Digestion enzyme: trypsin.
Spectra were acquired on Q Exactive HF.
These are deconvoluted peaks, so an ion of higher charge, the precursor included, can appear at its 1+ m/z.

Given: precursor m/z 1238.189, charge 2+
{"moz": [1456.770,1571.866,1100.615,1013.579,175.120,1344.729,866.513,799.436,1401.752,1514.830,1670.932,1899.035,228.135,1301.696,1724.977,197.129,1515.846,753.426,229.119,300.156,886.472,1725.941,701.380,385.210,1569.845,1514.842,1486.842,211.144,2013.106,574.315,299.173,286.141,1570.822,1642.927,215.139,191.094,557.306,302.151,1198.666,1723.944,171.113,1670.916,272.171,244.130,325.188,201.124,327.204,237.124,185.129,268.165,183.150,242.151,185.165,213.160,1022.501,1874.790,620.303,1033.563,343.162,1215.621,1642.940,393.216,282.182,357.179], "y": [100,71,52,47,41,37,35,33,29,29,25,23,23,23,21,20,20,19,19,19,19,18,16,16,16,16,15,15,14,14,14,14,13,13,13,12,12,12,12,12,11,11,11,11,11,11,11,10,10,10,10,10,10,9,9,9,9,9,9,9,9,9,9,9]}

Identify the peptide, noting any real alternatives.
LTADRPVIFSPFGLGVLDLAVGAF
Chance of being right: 99%

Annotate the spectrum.
mz,ion
1571.866,b15
1100.615,b10
1013.579,b9
1344.729,b12
866.513,b8
1401.752,b13
1670.932,b16
1899.035,b18
228.135,internal-GLG
197.129,b2-H2O
1515.846,b14 M+1
753.426,b7
300.156,internal-DLA
701.380,b13++
385.210,internal-GVLD
1514.842,b14
1486.842,a14
299.173,internal-AVGA
215.139,b2
557.306,b5
302.151,internal-PFG
327.204,internal-GLGV
237.124,y2
268.165,b3-H2O
1033.563,b20-NH3++
1642.940,a16
393.216,y4

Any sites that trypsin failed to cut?
Missed cleavages: none.

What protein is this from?
Alanine dehydrogenase (SRIMR7_37745, A0ABY3ZEW4), residues 286 to 309.

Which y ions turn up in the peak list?
y2 and y4.